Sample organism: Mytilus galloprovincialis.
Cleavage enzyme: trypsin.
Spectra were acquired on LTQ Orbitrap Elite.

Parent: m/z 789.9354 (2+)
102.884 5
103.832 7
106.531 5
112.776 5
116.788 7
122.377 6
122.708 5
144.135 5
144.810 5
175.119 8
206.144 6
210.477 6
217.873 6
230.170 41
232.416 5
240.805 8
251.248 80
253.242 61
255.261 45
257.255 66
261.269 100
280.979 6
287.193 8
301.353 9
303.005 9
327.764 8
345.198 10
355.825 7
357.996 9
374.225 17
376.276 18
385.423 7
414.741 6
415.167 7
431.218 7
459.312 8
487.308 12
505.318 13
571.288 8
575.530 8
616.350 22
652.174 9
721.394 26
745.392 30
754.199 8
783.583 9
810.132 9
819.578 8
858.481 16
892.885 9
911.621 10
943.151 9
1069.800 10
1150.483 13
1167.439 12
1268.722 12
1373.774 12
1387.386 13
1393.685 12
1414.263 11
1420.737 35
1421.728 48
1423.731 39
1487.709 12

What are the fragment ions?
376.276 y1 +K(+229.16); 505.318 y2 +E; 721.394 y4 +SE; 287.193 b1 +(+229.16)-G; 374.225 b2 +S; 487.308 b3 +I; 616.350 b4 +E; 745.392 b5 +E; 858.481 b6 +I; 459.312 a3; 230.170 intact tag

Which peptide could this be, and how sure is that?
(+229.16)-GSIEEISEEK(+229.16) [very strong, 99%]